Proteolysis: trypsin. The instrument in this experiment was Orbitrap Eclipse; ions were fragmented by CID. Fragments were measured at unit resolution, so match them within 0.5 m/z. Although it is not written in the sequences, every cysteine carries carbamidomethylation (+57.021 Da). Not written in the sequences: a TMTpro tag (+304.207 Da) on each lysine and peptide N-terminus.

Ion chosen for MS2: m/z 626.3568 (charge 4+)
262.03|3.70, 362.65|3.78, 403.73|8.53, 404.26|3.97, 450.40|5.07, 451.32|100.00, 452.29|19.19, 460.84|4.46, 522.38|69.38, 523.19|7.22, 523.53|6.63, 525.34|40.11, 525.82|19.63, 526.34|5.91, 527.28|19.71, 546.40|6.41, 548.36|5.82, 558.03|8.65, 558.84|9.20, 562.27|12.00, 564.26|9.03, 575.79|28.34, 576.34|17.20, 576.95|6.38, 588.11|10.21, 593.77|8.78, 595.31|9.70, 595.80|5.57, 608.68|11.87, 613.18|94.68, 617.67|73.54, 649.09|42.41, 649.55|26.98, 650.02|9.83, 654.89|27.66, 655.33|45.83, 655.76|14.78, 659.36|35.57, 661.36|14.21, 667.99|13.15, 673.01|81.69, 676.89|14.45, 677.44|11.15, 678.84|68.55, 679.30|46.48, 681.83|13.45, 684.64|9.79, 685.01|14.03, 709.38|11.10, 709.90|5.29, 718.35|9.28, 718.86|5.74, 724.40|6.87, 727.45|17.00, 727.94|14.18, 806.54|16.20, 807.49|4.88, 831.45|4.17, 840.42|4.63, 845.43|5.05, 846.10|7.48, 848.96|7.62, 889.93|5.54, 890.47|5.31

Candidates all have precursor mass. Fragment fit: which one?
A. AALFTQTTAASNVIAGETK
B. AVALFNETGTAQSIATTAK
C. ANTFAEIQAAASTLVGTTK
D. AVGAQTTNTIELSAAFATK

B.

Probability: 0.99
Matched peaks: y1 451.32, y1 13C 452.29, y2 522.38, y2 13C 523.19, b3 546.40, b9-18^2 595.31, b10^2 655.33, b4 659.36, y11^2 676.89, y4 724.40, y12^2 727.45, b5 806.54, b5 13C 807.49, y14^2 848.96